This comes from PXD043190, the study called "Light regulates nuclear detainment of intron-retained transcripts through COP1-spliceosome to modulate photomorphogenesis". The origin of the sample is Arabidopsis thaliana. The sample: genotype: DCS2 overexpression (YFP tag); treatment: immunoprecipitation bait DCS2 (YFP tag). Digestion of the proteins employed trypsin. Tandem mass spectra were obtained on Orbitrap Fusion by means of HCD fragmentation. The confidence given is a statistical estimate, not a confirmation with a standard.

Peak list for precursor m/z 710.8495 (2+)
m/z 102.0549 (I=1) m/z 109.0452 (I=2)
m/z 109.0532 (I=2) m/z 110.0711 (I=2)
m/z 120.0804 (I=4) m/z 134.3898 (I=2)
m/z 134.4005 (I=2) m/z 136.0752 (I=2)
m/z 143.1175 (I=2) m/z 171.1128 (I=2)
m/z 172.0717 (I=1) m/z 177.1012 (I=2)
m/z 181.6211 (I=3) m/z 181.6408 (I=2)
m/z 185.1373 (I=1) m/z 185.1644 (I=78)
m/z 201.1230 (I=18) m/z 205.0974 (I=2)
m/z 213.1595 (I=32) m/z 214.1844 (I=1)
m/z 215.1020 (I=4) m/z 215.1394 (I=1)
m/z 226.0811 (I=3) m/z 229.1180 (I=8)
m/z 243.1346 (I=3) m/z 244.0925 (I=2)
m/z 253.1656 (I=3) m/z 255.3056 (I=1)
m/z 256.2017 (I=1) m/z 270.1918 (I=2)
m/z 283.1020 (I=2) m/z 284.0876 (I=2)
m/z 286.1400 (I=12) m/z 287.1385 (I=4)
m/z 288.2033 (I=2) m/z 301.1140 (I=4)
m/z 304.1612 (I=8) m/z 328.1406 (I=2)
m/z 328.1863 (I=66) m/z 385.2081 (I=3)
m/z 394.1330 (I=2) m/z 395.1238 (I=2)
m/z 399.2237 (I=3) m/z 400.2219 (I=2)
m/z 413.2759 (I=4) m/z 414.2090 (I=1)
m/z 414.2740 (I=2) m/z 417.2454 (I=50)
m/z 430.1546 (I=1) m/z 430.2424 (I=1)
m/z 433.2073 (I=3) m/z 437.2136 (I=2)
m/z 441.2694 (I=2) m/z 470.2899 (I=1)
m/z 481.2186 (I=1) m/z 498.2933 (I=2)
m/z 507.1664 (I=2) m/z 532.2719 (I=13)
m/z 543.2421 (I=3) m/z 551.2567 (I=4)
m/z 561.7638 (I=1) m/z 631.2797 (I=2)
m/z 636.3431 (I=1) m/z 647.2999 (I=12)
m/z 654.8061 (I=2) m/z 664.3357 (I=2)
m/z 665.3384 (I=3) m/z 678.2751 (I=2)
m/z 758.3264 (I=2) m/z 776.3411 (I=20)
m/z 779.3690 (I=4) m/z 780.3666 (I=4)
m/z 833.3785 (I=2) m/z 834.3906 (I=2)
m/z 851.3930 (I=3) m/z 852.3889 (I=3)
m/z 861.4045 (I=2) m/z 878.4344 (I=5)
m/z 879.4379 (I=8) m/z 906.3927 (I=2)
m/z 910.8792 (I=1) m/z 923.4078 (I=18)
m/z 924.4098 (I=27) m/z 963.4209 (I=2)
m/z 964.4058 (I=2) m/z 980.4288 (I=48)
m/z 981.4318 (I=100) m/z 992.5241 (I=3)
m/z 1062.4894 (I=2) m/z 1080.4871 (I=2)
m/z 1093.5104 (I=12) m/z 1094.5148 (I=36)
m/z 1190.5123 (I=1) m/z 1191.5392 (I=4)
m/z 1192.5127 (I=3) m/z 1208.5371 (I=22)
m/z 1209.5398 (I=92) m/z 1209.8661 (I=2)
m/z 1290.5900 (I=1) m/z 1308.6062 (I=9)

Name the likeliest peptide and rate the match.
LVDLGFEDDIRE [99%]

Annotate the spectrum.
y2 +RE 304.16; y3 +I 417.25; y4 +D 532.27; y5 +D 647.30; y6 +E 776.34; y7 +F 923.41; y8 +G 980.43; y9 +L 1093.51; y10 +D 1208.54; b2 +LV 213.16; b3 +D 328.19; b4 +L 441.27; b5 +G 498.29; y2-NH3 287.14; y3-NH3 400.22; y6-H2O 758.33; y7-NH3 906.39; y11-NH3 1290.59; a2 185.16; a4 413.28; internal LG-CO 143.12; internal LG 171.11; internal GF-CO 177.10; internal DL-CO 201.12; internal GF 205.10; internal VD 215.10; internal DL 229.12; internal IR 270.19; internal DLG 286.14; internal VDLG 385.21; internal DLGF 433.21; imm E 102.05; imm F 120.08

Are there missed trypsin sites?
1, on the C-terminal side of R11.

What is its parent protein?
DEAD-box ATP-dependent RNA helicase 35 (RH35, Q9LU46), residues 314 to 325.

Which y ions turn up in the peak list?
y2, y3, y4, y5, y6, y7, y8, y9 and y10.